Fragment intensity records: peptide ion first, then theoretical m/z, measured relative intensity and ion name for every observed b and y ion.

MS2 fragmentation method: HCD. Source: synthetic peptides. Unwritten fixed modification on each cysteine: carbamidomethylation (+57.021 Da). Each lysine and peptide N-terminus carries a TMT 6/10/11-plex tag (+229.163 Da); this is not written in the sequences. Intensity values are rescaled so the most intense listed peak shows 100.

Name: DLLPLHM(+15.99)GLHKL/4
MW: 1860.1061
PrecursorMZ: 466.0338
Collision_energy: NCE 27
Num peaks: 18
313.713 5 y3++
345.197 13 b1
360.878 15 y7+++
398.766 3 y5++
430.923 72 y9+++
458.281 100 b2
459.784 5 b6++
472.283 21 y6++
489.360 18 y2
540.813 64 y7++
561.813 3 b8++
571.365 79 b3
597.355 21 y8++
618.355 5 b9++
626.419 5 y3
645.881 54 y9++
781.502 8 b5
796.524 3 y5

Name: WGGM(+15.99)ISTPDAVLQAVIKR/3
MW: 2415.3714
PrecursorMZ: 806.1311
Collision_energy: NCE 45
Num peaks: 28
175.119 100 y1
372.768 5 y4++
408.287 5 y5++
416.250 54 b1
473.271 23 b2
528.858 21 y7++
530.292 93 b3
532.377 17 y2
578.392 7 y8++
613.911 32 y9++
645.461 20 y3
671.424 9 y10++
677.328 55 b4
719.951 46 y11++
744.529 18 y4
770.475 15 y12++
790.412 17 b5
815.566 41 y5
877.444 15 b6
943.625 44 y6
978.492 14 b7
1056.709 52 y7
1155.777 15 y8
1226.815 34 y9
1341.842 10 y10
1438.894 45 y11
1539.942 6 y12
1626.974 10 y13

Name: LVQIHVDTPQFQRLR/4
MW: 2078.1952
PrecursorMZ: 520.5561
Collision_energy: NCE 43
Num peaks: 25
175.119 27 y1
288.203 9 y2
343.254 66 b1
360.219 2 y5++
410.766 9 b5++
424.248 2 y6++
442.323 78 b2
460.300 1 b6++
466.253 2 y11+++
472.775 19 y7++
517.813 12 b7++
523.299 29 y8++
568.337 2 b8++
570.381 100 b3
580.812 8 y9++
630.346 8 y10++
683.465 29 b4
698.876 3 y11++
719.431 3 y5
755.418 1 y12++
820.524 2 b5
847.490 2 y6
944.542 5 y7
1045.590 2 y8
1160.617 1 y9

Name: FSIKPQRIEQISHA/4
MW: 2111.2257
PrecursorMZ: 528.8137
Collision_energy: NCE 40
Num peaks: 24
227.114 39 y2
314.146 13 y3
377.239 9 b1
427.230 2 y4
439.280 13 b7+++
464.271 16 b2
467.810 67 b4++
476.975 3 b8+++
519.989 59 b9+++
562.675 100 b10+++
577.355 8 b3
579.339 2 y13+++
580.366 9 b6++
600.370 30 b11+++
629.380 44 b12+++
658.416 3 b7++
684.331 2 y6
779.479 16 b9++
797.415 1 y7
843.509 39 b10++
900.051 4 b11++
943.567 2 b12++
953.516 2 y8
1178.628 2 y10

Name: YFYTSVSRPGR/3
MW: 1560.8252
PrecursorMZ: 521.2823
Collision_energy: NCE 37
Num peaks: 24
165.100 3 y3++
175.119 25 y1
286.667 3 y5++
329.193 39 y3
336.201 3 y6++
379.717 6 y7++
393.234 32 b1
430.241 5 y8++
511.773 11 y9++
540.302 76 b2
572.326 9 y5
585.307 30 y10++
617.327 7 b8++
671.395 5 y6
694.364 13 b10++
703.365 100 b3
758.427 8 y7
804.413 18 b4
859.474 13 y8
891.445 19 b5
990.513 3 b6
1022.538 8 y9
1077.545 3 b7
1169.606 4 y10

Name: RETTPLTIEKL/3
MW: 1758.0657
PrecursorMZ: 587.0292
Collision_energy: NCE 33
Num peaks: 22
132.102 4 y1
258.161 4 b2++
308.684 4 b3++
359.208 12 b4++
366.247 4 y4++
407.735 12 b5++
464.277 68 b6++
489.360 52 y2
514.801 76 b7++
521.839 16 y7++
571.343 44 b8++
572.363 96 y8++
618.402 100 y3
635.864 52 b9++
717.409 12 b4
731.486 44 y4
814.493 4 b10++
832.534 44 y5
927.546 12 b6
945.618 8 y6
1028.594 8 b7
1042.671 12 y7

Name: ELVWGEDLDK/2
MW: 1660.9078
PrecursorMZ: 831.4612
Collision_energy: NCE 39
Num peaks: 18
359.213 100 b1
376.276 100 y1
472.297 98 b2
491.303 16 y2
571.365 70 b3
604.387 29 y3
719.414 10 y4
757.445 11 b4
814.466 5 b5
848.456 4 y5
905.478 20 y6
943.509 4 b6
1058.536 11 b7
1091.557 20 y7
1171.620 2 b8
1190.625 6 y8
1286.647 6 b9
1303.710 4 y9

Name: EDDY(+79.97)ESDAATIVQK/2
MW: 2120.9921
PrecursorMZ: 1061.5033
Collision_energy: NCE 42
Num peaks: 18
359.213 37 b1
376.276 63 y1
474.240 57 b2
504.334 50 y2
589.267 100 b3
603.403 38 y3
716.487 12 y4
817.534 10 y5
832.296 18 b4
888.572 6 y6
959.609 11 y7
961.339 17 b5
1048.371 6 b6
1161.668 3 y9
1163.398 37 b7
1234.435 16 b8
1305.472 8 b9
1406.520 2 b10

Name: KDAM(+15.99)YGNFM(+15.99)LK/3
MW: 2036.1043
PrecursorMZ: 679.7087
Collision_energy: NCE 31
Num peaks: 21
294.218 4 b1++
351.731 100 b2++
376.276 48 y1
387.250 24 b3++
392.235 8 y4++
460.767 28 b4++
489.360 48 y2
542.299 16 b5++
570.810 20 b6++
627.831 40 b7++
636.395 28 y3
701.365 32 b8++
773.492 8 b3
774.883 12 b9++
783.464 12 y4
831.425 4 b10++
897.507 8 y5
954.528 12 y6
1117.591 8 y7
1254.655 8 b7
1335.664 8 y9

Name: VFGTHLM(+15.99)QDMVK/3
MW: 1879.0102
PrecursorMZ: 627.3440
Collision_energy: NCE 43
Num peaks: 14
329.239 28 b1
376.276 68 y1
386.221 57 b5++
442.763 11 b6++
475.344 24 y2
476.307 13 b2
516.281 2 b7++
533.328 34 b3
606.385 42 y3
634.376 100 b4
721.412 6 y4
771.435 19 b5
849.470 3 y5
884.519 3 b6

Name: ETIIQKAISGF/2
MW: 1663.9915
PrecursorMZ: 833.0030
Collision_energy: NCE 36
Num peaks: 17
166.086 2 y1
359.213 38 b1
460.260 38 b2
573.345 48 b3
586.376 60 b6++
621.895 100 b7++
678.437 60 b8++
686.429 36 b4
721.953 26 b9++
750.464 12 b10++
814.487 21 b5
851.519 17 y6
979.577 14 y7
1092.661 12 y8
1171.745 2 b6
1205.745 5 y9
1306.793 10 y10